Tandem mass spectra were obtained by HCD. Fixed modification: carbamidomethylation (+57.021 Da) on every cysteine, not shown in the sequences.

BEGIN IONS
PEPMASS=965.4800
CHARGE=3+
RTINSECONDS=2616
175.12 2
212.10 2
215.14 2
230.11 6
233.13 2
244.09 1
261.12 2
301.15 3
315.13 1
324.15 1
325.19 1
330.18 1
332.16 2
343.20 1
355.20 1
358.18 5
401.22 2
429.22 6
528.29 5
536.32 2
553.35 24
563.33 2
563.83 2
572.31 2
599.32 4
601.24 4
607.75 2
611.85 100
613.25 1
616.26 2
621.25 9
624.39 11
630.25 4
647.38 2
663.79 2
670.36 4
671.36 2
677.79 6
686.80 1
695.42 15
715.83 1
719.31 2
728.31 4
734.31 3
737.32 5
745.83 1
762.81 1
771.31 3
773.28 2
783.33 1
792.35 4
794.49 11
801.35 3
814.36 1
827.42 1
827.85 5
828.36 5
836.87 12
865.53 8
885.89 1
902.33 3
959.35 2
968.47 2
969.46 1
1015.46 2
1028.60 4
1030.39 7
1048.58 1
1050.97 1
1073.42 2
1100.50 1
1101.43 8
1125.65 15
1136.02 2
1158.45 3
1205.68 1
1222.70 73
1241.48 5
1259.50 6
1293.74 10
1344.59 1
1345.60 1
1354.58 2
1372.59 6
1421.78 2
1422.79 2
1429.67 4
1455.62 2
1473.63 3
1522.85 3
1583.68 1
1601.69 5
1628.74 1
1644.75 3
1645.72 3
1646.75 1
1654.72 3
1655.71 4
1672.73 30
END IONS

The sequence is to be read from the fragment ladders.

The precursor ion (m/z 965.4800, charge 3+) has a neutral mass of 2893.418 Da.

Take water plus a proton (19.018) as the start and read the y series from the C-terminus:
y1 175.12: +156.10 = R
y ion 553.35: +378.23 = a stretch of undetermined residues
y ion 624.39: +71.04 = A
y ion 695.42: +71.03 = A
y ion 794.49: +99.07 = V
y ion 865.53: +71.04 = A
y ion 1028.60: +163.07 = Y
y ion 1125.65: +97.05 = P
y ion 1222.70: +97.05 = P
y ion 1293.74: +71.04 = A
y ion 1421.78: +128.04 = Q
Subtract the last y ion from the whole peptide (MH+): 1472.65 = a stretch of undetermined residues

b series | from N-terminus | start H+ (1.007):
b ion 244.09: +243.08 = a gap that could be D + Q, or E + N, or G + W
b ion 601.24: +357.15 = a stretch of undetermined residues
b ion 773.28: +172.04 = a gap that could be D + G
b ion 902.33: +129.05 = E
b ion 959.35: +57.02 = G
b ion 1030.39: +71.04 = A
b ion 1101.43: +71.04 = A
b ion 1158.45: +57.02 = G
b ion 1259.50: +101.05 = T
b ion 1372.59: +113.09 = L/I
b ion 1473.63: +101.04 = T
b ion 1601.69: +128.06 = Q
b ion 1672.73: +71.04 = A

These steps get as far as {243.08}{357.15}{172.04}EGAAGTLTQAPPYAVAA{378.23}R, leaving the gaps open. Each L may be isoleucine.

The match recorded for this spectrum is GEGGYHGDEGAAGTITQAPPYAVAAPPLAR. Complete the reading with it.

243.08 = GEG (calculated 243.086)
357.15 = GYH (calculated 357.144)
172.04 = GD (calculated 172.048)
378.23 = PPLA (calculated 378.227)
Its calculated mass is 2893.399 Da, and the precursor gives 2893.418.

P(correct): 99%
Peak assignments: y1 = 175.12 | int. TQ-18 = 212.10 | int. TI = 215.14 | int. TQ = 230.11 | int. PY-28 = 233.13 | b3 = 244.09 | int. PY = 261.12 | int. TQA = 301.15 | int. ITQ-18 = 325.19 | int. PYA = 332.16 | int. ITQ = 343.20 | int. PPY = 358.18 | int. APPY = 429.22 | int. PPYAV = 528.29 | y5-17 = 536.32 | y5 = 553.35 | y11^2 = 563.33 | y11^2+i = 563.83 | int. PPYAVA = 599.32 | b6 = 601.24 | y12^2 = 611.85 | b14-18^2 = 621.25 | y6 = 624.39 | b14^2 = 630.25 | y13^2 = 647.38 | b15-18^2 = 677.79 | b15^2 = 686.80 | y7 = 695.42 | b16-18^2 = 728.31 | b16^2 = 737.32 | b8 = 773.28 | b17-18^2 = 792.35 | y8 = 794.49 | b17^2 = 801.35 | b18-18^2 = 827.85 | b18-17^2 = 828.36 | b18^2 = 836.87 | y9 = 865.53 | b9 = 902.33 | b10 = 959.35 | b21^2 = 1015.46 | y10 = 1028.60 | b11 = 1030.39 | b22^2 = 1050.97 | b23^2 = 1100.50 | b12 = 1101.43 | y11 = 1125.65 | b24^2 = 1136.02 | b13 = 1158.45 | y12-17 = 1205.68 | y12 = 1222.70 | b14-18 = 1241.48 | b14 = 1259.50 | y13 = 1293.74 | a15 = 1344.59 | a15+i = 1345.60 | b15-18 = 1354.58 | b15 = 1372.59 | y14 = 1421.78 | y14+i = 1422.79 | b16-18 = 1455.62 | b16 = 1473.63 | y15 = 1522.85 | b17-18 = 1583.68 | b17 = 1601.69 | b18-18 = 1654.72 | b18-17 = 1655.71 | b18 = 1672.73